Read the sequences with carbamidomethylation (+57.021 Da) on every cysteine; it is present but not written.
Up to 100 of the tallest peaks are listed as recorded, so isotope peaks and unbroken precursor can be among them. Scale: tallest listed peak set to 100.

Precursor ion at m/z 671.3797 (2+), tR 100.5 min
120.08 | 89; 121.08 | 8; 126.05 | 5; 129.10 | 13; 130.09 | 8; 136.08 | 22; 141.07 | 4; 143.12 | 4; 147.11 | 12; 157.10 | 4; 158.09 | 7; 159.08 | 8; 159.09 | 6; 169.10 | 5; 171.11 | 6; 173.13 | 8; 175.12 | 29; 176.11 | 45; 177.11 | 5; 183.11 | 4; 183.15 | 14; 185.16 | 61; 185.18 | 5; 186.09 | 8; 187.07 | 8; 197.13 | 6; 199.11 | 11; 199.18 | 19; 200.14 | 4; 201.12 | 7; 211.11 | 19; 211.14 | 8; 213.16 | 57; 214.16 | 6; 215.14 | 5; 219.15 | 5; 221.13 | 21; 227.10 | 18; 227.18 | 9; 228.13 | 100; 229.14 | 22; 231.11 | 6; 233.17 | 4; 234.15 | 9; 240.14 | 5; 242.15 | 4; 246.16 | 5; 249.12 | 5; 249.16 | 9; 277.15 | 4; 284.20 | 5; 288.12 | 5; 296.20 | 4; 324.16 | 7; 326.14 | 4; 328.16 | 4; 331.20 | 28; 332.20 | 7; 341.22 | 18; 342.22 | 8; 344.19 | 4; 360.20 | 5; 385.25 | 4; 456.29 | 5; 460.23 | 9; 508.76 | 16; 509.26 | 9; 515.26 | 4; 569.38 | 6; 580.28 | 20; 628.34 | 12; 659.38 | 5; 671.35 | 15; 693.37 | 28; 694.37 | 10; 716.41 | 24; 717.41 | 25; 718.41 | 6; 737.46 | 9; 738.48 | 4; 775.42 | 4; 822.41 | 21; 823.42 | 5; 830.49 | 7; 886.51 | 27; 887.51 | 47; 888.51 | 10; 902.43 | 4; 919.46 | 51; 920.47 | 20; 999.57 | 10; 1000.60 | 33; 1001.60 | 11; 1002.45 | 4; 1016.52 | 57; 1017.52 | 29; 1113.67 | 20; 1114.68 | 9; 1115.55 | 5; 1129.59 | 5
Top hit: LVIPPELGYGQR, probability 0.99
Molecular formula: C62H100N16O17
Mass error: -0.3 ppm
Bond coverage: 8 of 11
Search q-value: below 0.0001
Protein match: Peptidyl-prolyl cis-trans isomerase (fkpA, B4EYW5)
Order not shown by the fragments: L1-V2, G8-Y9, G10-Q11
Ions assigned: immonium Y 136.08 | y1-NH3 158.09 | y1 175.12 | a2 185.16 | b2 213.16 | internal-PPE 324.16 | y3 360.20 | y8²⁺ 460.23 | y9²⁺ 508.76 | y9²⁺+i 509.26 | y5 580.28 | y6 693.37 | y6+i 694.37 | y7 822.41 | y7+i 823.42 | y8 919.46 | y8+i 920.47 | y9 1016.52 | y9+i 1017.52

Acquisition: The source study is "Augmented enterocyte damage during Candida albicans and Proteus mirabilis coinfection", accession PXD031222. Species listed for the study: Candida albicans and Proteus mirabilis HI4320. The peptides result from digestion with trypsin. Measured on Q Exactive HF.